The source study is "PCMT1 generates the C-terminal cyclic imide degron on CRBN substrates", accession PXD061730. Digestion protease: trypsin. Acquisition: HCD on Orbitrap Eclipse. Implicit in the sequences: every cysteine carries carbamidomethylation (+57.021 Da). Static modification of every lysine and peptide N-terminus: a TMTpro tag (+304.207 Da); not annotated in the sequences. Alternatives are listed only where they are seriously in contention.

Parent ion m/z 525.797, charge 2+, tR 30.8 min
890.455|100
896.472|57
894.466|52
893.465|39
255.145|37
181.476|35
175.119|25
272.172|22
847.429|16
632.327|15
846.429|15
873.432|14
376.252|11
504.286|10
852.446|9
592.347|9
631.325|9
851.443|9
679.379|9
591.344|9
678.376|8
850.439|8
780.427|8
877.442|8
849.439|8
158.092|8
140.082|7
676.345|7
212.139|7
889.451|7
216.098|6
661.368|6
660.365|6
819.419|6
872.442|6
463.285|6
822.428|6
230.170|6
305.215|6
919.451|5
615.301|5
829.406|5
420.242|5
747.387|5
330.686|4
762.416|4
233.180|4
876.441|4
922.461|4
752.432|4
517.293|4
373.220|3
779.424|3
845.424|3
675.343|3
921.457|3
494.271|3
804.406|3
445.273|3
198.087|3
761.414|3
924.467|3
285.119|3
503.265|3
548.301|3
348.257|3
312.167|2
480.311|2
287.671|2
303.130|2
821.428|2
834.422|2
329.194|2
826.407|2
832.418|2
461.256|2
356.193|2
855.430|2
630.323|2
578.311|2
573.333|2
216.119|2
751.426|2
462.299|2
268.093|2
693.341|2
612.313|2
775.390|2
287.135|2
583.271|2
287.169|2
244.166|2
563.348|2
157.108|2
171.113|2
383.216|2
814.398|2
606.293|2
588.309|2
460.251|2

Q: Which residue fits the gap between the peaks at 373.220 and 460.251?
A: The step is 87.031; serine (S) has residue mass 87.032 and matches it.

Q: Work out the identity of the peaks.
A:
y1 175.119
y2 272.172
y3 373.220
y4 460.251
y5 588.309
y6 675.343
b1 376.252
b2 463.285
b3 591.344
b4 678.376
b5 779.424
y1-H2O 157.108
y1-NH3 158.092
y2-NH3 255.145
y3-NH3 356.193
b2-H2O 445.273
b3-H2O 573.333
b4-H2O 660.365
b5-H2O 761.414
a1 348.257
a3 563.348
a5 751.426
internal SQS-H2O 285.119
internal SQS 303.130
cleaved tag 305.215

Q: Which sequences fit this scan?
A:
  ASQSTPR 0.99

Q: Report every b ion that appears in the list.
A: b1, b2, b3, b4 and b5.

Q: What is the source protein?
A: MAP7 domain-containing protein 2 (Map7d2, A2AG50, Mus musculus), residues 57 to 63.